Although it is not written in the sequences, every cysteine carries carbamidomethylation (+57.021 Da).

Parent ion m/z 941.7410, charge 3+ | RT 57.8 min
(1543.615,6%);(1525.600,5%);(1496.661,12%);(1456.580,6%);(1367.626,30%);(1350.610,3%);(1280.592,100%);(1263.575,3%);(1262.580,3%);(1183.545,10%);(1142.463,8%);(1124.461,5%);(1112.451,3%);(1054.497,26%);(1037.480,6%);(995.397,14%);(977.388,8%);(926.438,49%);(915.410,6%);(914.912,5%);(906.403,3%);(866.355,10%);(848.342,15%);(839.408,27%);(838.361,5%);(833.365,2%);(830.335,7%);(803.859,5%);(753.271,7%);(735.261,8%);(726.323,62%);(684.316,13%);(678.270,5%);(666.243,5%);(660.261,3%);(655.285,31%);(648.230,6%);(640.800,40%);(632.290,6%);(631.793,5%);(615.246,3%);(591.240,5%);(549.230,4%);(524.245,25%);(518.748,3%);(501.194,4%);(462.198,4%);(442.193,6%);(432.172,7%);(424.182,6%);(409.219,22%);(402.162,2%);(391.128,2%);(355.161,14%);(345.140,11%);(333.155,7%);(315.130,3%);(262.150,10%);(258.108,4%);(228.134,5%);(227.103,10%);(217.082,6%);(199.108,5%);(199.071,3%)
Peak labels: 199.071 b2-H2O, 199.108 int. PE-CO, 217.082 b2, 227.103 int. PE, 258.108 int. EQ, 262.150 y2, 315.130 int. GQE, 333.155 int. FGQ, 345.140 b3, 355.161 int. PEQ, 402.162 int. GQES, 409.219 y3, 432.172 b4, 442.193 int. QESP, 462.198 int. EFGQ, 501.194 b5-H2O, 518.748 y9-H2O^2, 524.245 y4, 631.793 y11-H2O^2, 632.290 y11-NH3^2, 640.800 y11^2, 648.230 b6-H2O, 655.285 y5, 666.243 b6, 684.316 y12^2, 726.323 y6, 735.261 b7-H2O, 753.271 b7, 803.859 y14-H2O^2, 838.361 a8, 839.408 y7, 848.342 b8-H2O, 866.355 b8, 906.403 y16-NH3^2, 914.912 y16^2, 915.410 y16^2 13C, 926.438 y8, 977.388 b9-H2O, 995.397 b9, 1037.480 y9-NH3, 1054.497 y9, 1124.461 b10-H2O, 1142.463 b10, 1183.545 y10, 1262.580 y11-H2O, 1263.575 y11-NH3, 1280.592 y11, 1367.626 y12, 1456.580 b13, 1496.661 y13, 1525.600 b14-H2O, 1543.615 b14
Best candidate: SEQSSM(ox)SIEFGQESPEQSLAMDFSR
Probability: 99%
Chemical formula: C116H179N31O47S2
Calculated mass: 2822.2011 Da
Backbone bonds with an ion: 20 of 24
Source protein: Microtubule-associated protein 1B (MAP1B, P46821)
Position in protein: 1640-1664
Measured neutral mass: 2822.201 Da

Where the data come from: The sample under study is from Homo sapiens. Experimental condition: strain: A549; material: cells; treatment: TNF-alpha; extract: FLAG-TNF receptor complex pull-down, in-gel digestion; method: SILAC labelling; fraction: 1. Proteins were proteolysed with trypsin. Dissociation method: HCD.